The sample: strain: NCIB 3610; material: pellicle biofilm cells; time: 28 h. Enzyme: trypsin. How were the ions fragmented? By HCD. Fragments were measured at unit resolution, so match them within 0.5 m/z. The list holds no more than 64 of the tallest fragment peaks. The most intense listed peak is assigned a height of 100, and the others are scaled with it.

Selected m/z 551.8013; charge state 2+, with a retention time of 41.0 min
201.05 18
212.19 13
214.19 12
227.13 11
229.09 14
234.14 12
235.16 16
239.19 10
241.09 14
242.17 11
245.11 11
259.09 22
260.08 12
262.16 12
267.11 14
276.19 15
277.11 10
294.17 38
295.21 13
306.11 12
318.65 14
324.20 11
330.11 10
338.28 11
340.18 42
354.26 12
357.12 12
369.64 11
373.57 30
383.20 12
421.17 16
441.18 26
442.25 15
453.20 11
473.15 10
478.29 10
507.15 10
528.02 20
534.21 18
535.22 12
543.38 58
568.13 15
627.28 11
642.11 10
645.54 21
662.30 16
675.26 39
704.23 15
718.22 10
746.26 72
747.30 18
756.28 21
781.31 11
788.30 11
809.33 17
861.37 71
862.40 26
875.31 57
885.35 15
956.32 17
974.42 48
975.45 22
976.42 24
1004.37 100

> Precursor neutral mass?
Take the m/z, subtract 1.00728, multiply what remains by 2, and you get 1101.588 Da.

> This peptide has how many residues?
It has 9 residues.

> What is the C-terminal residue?
The residue is lysine (K).

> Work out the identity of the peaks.
a2: 214.19
y2: 294.17
b3-NH3: 340.18
b3: 357.12
y6++: 373.57
y3: 441.18
b6: 662.30
y6: 746.26
y6 iso1: 747.30
b7: 809.33
y7: 861.37
y7 iso1: 862.40
y8: 974.42
y8 iso1: 975.45

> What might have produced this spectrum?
{"KIDTGFFFK": "99%"}

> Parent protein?
tRNA hydroxylation protein P2 (trhP2, O32035), residues 297 to 305.

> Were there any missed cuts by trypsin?
1 left uncut: after K1.

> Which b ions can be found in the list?
b3, b6 and b7.